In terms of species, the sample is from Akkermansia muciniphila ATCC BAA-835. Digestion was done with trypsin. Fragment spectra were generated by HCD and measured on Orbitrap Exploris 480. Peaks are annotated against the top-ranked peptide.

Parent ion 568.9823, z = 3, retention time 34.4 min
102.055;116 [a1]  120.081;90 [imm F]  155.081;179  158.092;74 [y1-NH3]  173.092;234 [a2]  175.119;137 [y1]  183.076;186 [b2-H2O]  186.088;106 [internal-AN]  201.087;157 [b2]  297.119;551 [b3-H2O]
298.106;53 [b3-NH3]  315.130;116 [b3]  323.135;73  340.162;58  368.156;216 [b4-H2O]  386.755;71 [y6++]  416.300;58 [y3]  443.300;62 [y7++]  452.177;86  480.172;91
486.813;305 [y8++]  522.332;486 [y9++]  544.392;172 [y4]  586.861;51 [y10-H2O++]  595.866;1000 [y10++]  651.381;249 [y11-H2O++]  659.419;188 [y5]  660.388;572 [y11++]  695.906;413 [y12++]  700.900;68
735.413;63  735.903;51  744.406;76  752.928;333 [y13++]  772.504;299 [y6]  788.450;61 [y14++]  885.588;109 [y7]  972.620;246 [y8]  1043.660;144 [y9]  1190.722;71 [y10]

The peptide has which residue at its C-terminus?
The residue is arginine (R).

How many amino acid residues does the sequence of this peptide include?
15 amino acid residues.

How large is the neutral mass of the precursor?
M = (m/z − 1.00728) × 3 = 1703.925 Da.

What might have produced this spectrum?
EANAEFASILDKLKR
Match confidence: 99%